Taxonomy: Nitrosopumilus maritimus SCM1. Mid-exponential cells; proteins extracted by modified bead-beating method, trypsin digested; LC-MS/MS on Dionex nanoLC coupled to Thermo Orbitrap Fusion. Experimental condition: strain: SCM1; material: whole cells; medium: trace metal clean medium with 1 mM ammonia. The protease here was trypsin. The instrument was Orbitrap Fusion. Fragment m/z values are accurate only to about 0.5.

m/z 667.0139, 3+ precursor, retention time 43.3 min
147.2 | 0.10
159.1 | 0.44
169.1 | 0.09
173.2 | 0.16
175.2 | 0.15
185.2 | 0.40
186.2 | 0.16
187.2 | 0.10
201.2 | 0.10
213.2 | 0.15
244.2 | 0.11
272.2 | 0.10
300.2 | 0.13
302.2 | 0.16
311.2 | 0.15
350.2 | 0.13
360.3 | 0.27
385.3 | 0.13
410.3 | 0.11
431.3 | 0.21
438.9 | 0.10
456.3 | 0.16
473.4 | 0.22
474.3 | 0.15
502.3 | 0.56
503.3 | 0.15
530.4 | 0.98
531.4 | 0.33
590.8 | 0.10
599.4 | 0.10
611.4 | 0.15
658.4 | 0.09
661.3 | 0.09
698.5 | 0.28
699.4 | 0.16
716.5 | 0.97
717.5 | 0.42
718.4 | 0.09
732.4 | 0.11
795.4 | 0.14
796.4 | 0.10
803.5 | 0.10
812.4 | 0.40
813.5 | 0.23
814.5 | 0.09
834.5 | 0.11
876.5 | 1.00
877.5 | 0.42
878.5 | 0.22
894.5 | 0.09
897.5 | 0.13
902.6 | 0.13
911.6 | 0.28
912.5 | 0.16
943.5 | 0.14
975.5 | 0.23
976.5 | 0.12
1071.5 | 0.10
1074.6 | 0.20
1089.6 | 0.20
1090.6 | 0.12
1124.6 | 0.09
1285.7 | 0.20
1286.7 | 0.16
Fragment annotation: y1 +R at 175.2; y3 +AN at 360.3; y4 +L at 473.4; y5 +G at 530.4; y6 +W at 716.5; y7 +C(+57.02) at 876.5; y7^2 at 438.9; y8 +V at 975.5; y9 +N at 1089.6; y11 +PV at 1285.7; y17^2 at 943.5; b2 +LV at 213.2; y2-NH3 at 272.2; y6-H2O at 698.5; a2 at 185.2; prec-H2O^3 at 661.3; imm(W) at 159.1; y5 iso1 at 531.4; y6 iso1 at 717.5; y7 iso1 at 877.5; y8 iso1 at 976.5; y9 iso1 at 1090.6; y11 iso1 at 1286.7
Ranked matches:
- LVPGFEAPVNVC(+57.02)WGLANR: 99%
Formula: C91H139N25O24S
Precursor error: +2.7 ppm
Share of listed intensity explained: 55%
Cleavages seen: 11 of 17
Protein: Glutamine synthetase (Nmar_1771, A9A3W7)
Precursor neutral mass: 1998.020 Da
Residues the ladder does not order: P3-A7, P8-V9, A16-N17